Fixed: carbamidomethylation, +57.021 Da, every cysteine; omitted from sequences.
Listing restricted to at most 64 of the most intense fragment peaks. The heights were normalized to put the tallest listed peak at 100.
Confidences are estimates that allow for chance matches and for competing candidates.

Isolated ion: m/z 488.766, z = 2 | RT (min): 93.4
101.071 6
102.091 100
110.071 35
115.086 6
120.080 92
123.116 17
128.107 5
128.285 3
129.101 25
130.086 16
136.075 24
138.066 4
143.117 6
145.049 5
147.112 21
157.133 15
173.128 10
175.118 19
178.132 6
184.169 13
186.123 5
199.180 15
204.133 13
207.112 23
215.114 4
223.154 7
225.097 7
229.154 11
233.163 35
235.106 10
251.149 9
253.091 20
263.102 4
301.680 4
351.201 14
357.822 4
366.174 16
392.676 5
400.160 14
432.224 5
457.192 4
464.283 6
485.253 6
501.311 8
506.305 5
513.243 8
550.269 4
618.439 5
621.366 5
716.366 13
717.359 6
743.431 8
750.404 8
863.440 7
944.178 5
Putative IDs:
1. LFDHLFGK - 0.99
Chemical formula: C48H69N11O11
Theoretical neutral mass: 975.5178 Da
Share of listed intensity explained: 43%
Bond coverage: 6 of 7
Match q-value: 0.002
Protein: Uncharacterized protein (DASC09_027600, A0AAV5QM70)
Stretches of unproven order: D3-H4
What each peak is:
147.112  y1
204.133  y2
351.201  y3
464.283  y4
716.366  y6
863.440  y7
432.224  y7++
513.243  b4
129.101  y1-H2O
130.086  y1-NH3
186.123  y2-H2O
233.163  a2
366.174  DHL internal
400.160  FDH internal
110.071  Imm-H
120.080  Imm-F

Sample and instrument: Proteins were proteolysed with trypsin. The instrument in this experiment was Q Exactive; ions were fragmented by HCD.